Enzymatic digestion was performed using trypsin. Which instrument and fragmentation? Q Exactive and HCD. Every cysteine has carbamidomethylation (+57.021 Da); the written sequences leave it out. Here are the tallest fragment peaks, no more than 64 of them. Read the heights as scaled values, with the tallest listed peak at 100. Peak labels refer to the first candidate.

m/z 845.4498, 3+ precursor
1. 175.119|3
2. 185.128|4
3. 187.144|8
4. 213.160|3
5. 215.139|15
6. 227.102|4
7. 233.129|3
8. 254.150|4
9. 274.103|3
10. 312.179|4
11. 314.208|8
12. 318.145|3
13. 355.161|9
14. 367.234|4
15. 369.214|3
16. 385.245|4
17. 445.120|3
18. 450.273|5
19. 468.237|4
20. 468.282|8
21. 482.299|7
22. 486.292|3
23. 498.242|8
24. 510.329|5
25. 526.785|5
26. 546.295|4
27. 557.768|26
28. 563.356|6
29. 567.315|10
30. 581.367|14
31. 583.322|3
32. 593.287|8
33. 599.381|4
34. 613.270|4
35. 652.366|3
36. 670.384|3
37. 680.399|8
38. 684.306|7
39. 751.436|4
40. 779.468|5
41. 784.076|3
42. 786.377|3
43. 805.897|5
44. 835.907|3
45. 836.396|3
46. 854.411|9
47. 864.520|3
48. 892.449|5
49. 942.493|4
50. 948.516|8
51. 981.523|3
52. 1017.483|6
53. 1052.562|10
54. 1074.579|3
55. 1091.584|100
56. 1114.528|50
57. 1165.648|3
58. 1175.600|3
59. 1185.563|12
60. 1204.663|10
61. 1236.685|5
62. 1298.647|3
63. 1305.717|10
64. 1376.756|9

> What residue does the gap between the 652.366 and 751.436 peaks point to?
Here the gap is 99.070, a match for valine (V) with its residue mass of 99.068.

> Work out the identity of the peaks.
175.119 = y1 +R, 312.179 = y2 +H, 498.242 = y4 +GE, 613.270 = y5 +D, 684.306 = y6 +A, 854.411 = y8 +GL, 1017.483 = y9 +Y, 1114.528 = y10 +P, 557.768 = y10^2, 1185.563 = y11 +A, 593.287 = y11^2, 1298.647 = y12 +L, 786.377 = y15^2 +SDA, 835.907 = y16^2 +V, 892.449 = y17^2 +L, 1175.600 = y22^2, 784.076 = y22^3, 185.128 = b2 +LA, 652.366 = b6, 751.436 = b7 +V, 864.520 = b8 +L, 1165.648 = b11 +VSD, 1236.685 = b12 +A, 836.396 = y8-18, 274.103 = internal SDA, 318.145 = internal PYG, 355.161 = internal PEQ, 567.315 = internal PEQLV, 680.399 = internal PEQLVL

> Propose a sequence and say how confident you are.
{"LAPEQLVLVSDALAPYGLADGEHR": "almost certain, 99%"}
Probable second peptide in the scan: TLVATLPSYLNALTGR (2+), giving 215.139 = b2, 314.208 = b3, 385.245 = b4, 486.292 = b5, 599.381 = b6, 1091.584 = y10, 1204.663 = y11, 1305.717 = y12, 1376.756 = y13